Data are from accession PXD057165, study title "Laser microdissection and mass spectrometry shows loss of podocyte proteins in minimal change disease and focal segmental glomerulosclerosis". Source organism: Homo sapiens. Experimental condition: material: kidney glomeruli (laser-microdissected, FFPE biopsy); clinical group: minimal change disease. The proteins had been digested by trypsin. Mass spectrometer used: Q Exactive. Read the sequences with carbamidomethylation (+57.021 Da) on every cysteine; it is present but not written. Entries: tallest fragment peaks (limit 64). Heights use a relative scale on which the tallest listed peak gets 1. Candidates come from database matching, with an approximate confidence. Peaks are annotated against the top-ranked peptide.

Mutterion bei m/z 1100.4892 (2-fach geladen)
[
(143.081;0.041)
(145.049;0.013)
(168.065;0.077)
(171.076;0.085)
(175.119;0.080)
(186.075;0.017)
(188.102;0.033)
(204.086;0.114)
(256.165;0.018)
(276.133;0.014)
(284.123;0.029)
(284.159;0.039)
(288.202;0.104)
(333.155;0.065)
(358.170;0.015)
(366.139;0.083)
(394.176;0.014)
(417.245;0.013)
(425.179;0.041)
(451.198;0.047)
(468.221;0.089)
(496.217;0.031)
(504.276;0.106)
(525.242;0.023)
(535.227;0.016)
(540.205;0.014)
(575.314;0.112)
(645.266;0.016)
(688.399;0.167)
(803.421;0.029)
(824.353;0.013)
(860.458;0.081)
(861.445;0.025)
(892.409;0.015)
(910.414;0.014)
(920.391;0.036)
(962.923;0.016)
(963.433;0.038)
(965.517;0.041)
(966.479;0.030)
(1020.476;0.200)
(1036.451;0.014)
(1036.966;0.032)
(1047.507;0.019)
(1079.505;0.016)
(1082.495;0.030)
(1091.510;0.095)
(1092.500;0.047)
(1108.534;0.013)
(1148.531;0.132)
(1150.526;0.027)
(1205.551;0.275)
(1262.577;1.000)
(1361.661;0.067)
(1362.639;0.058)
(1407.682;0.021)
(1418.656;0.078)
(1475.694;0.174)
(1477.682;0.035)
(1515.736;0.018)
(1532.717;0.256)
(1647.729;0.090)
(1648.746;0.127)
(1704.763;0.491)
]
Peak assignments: y1 = 175.119, y2 = 288.202, y3 = 417.245, y4 = 504.276, y5 = 575.314, y6 = 688.399, y7 = 803.421, y8 = 860.458, y9 = 1020.476, y10 = 1091.510, y11 = 1148.531, y12 = 1205.551, y13 = 1262.577, y14 = 1361.661, y15 = 1418.656, y16 = 1475.694, y17 = 1532.717, y18 = 1647.729, y19 = 1704.763, y21 2+ = 962.923, y22 2+ = 1036.451, b3 = 276.133, b4 = 333.155, b5 = 496.217, b6-H2O = 535.227, b11-H2O = 920.391, a5 = 468.221, internal FGYG = 425.179
Candidate sequences:
#1 GAFGYGN[Deamidated]GGGVGGGACGDLASEIR - very high
Mods: deamidation on N7; Formula: C91H138N28O34S; Calculated monoisotopic mass: 2198.9651 Da; Bond coverage: 22 of 23; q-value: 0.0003; Protein match: V-set and immunoglobulin domain-containing protein 8 (VSIG8, P0DPA2); Neutral mass: 2198.964 Da